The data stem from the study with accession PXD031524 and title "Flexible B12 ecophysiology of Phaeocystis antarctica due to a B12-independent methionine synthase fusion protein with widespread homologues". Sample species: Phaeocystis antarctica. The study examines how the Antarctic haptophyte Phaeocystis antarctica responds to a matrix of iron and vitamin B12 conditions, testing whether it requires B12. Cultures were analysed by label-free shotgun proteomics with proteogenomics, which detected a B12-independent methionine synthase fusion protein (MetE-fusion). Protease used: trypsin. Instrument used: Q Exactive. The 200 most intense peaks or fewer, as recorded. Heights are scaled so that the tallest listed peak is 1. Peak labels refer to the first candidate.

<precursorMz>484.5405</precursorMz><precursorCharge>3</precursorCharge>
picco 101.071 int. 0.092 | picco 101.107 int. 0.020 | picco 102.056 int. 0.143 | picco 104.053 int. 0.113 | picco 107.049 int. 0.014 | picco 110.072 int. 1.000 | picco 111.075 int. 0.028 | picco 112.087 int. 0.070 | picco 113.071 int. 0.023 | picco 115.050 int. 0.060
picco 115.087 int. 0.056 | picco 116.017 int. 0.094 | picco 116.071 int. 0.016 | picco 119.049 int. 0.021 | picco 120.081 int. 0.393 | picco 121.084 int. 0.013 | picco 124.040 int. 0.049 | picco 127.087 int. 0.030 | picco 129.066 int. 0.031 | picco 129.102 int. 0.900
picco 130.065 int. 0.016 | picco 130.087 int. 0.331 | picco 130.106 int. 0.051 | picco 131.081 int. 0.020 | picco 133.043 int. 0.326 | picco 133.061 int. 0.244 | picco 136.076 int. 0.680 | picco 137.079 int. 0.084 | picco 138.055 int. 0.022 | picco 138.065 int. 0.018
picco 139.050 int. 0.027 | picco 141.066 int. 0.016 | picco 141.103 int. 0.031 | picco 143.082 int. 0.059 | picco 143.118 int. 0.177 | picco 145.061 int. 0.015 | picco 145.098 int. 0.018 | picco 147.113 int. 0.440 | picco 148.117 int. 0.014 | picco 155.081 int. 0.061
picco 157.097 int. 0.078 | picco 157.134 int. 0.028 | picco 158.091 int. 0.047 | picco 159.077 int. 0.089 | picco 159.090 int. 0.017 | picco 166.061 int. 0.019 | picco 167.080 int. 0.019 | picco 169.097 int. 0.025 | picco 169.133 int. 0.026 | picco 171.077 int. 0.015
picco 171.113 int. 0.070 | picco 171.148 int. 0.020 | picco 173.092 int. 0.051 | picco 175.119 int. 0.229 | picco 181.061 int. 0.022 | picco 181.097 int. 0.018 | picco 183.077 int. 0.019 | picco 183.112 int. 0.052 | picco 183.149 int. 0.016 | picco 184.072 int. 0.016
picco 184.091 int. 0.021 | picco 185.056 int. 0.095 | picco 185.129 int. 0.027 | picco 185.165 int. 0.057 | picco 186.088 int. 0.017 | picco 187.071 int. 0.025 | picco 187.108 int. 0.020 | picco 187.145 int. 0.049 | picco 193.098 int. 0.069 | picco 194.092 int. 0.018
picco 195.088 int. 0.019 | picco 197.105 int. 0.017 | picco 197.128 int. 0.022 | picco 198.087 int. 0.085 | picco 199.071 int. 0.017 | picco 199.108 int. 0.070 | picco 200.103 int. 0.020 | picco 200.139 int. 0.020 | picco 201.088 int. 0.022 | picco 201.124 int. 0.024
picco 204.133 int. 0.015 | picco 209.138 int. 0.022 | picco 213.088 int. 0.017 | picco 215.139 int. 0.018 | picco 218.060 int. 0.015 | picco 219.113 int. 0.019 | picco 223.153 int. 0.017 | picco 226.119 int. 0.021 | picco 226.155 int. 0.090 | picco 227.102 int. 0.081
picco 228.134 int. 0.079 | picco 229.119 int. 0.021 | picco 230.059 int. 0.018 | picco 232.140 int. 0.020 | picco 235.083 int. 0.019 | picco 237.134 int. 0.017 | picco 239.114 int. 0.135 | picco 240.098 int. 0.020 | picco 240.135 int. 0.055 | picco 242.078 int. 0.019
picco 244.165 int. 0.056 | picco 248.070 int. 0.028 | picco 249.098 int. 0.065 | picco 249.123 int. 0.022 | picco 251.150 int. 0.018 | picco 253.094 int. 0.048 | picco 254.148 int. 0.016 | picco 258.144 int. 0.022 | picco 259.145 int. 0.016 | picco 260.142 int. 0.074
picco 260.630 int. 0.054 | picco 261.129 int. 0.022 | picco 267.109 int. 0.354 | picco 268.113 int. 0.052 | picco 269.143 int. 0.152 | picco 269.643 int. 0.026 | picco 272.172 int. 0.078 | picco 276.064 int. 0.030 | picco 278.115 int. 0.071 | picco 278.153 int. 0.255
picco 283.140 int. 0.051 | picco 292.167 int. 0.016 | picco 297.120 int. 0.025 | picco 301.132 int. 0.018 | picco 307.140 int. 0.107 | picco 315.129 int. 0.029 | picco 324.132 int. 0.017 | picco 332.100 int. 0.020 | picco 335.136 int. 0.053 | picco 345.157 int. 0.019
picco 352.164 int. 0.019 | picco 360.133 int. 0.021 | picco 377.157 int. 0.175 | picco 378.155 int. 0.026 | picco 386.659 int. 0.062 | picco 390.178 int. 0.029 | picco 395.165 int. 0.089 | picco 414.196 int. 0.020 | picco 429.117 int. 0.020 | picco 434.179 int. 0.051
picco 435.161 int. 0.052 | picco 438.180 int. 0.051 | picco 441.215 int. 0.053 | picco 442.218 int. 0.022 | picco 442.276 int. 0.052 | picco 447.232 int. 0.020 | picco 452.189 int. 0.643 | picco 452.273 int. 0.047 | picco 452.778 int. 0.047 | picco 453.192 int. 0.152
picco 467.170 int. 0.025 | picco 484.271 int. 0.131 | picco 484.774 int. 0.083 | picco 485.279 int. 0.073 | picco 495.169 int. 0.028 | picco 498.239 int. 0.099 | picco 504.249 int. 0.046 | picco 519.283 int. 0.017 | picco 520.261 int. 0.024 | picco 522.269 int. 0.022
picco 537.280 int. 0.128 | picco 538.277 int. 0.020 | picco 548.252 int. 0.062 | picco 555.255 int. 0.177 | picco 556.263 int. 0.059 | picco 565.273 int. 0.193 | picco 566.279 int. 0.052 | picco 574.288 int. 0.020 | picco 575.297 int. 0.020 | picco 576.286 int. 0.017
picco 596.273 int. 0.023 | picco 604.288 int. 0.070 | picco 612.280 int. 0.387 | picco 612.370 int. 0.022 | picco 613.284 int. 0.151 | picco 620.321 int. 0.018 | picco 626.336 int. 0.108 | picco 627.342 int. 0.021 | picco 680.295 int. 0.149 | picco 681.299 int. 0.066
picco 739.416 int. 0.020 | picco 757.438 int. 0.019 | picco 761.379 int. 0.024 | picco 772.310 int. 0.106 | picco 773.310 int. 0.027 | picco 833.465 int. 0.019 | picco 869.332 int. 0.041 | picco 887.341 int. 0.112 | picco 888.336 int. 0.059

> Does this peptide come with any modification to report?
Yes, it bears carbamidomethylation on C7.

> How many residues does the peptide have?
The peptide is 13 residues long.

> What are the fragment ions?
147.113: y(1)
278.153: y(2)
441.215: y(3)
498.239: y(4)
555.255: y(5)
612.280: y(6)
772.310: y(7)
386.659: y(7)^2
887.341: y(8)
267.109: b(2)
395.165: b(3)
198.087: b(3)^2
452.189: b(4)
565.273: b(5)
283.140: b(5)^2
680.295: b(6)
129.102: y(1)-18
130.087: y(1)-17
260.142: y(2)-18
869.332: y(8)-18
249.098: b(2)-18
377.157: b(3)-18
434.179: b(4)-18
435.161: b(4)-17
548.252: b(5)-17
239.114: a(2)
537.280: a(5)
115.050: int(GG)
143.118: int(GI-28)
158.091: int(QG-28)
171.113: int(GI)
186.088: int(QG)
201.124: int(ID-28)
218.060: int(C(cam)G)
229.119: int(ID)
248.070: int(DC(cam)-28)
276.064: int(DC(cam))
278.115: int(GGY)
297.120: int(EQG-18)
315.129: int(EQG)
332.100: int(C(cam)GGG)
335.136: int(GGGY)
414.196: int(QGID)
101.071: imm. Q
101.107: imm. K
102.056: imm. E
104.053: imm. M
110.072: imm. H
133.043: imm. C(cam)
136.076: imm. Y
111.075: imm. H M+1
130.106: y(1)-18 M+1
137.079: imm. Y M+1
148.117: y(1) M+1
268.113: b(2) M+1
442.218: y(3) M+1
453.192: b(4) M+1
556.263: y(5) M+1
566.279: b(5) M+1
613.284: y(6) M+1
681.299: b(6) M+1
773.310: y(7) M+1
888.336: y(8) M+1

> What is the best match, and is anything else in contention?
{"HEQGIDC(cam)GGGYMK": "99%"}

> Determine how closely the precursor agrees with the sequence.
Calculated m/z: 484.5396; error: +1.9 ppm.

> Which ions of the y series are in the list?
y1, y2, y3, y4, y5, y6, y7 and y8.